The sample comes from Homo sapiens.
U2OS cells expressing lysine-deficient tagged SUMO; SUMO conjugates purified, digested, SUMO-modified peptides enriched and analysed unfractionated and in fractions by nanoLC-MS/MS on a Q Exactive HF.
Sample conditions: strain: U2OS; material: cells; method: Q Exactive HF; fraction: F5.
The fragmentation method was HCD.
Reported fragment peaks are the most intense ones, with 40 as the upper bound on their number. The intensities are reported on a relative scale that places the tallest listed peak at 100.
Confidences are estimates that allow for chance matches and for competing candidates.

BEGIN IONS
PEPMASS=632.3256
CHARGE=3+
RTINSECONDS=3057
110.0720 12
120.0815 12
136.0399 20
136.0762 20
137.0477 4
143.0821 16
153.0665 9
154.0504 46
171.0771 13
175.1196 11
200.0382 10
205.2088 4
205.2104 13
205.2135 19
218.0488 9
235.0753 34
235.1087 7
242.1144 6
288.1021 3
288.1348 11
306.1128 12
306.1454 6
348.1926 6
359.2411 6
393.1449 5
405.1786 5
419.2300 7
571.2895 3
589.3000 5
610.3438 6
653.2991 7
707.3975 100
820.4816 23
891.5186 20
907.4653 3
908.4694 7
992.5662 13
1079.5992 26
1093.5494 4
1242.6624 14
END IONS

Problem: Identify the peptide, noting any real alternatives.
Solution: SM(ox)ASFLYSTALPNHAIR
Confidence: firm, 99%

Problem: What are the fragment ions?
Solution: 110.0720 = imm H, 120.0815 = imm F, 136.0762 = imm Y, 171.0771 = b2-64, 175.1196 = y1, 235.0753 = b2, 235.1087 = int(SF), 242.1144 = b3-64, 288.1021 = b3-18, 288.1348 = int(ASF-18), 306.1128 = b3, 306.1454 = int(ASF), 348.1926 = int(SFL), 359.2411 = y3, 393.1449 = b4, 419.2300 = int(ASFL), 589.3000 = b6-64, 610.3438 = y5, 653.2991 = b6, 707.3975 = y6, 820.4816 = y7, 891.5186 = y8, 992.5662 = y9, 1079.5992 = y10, 1242.6624 = y11

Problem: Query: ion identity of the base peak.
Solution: The ion y6 gives the peak at m/z 707.3975; it corresponds to the last 6 residues (PNHAIR), charge 1+.

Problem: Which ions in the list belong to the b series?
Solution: b2, b3, b4 and b6.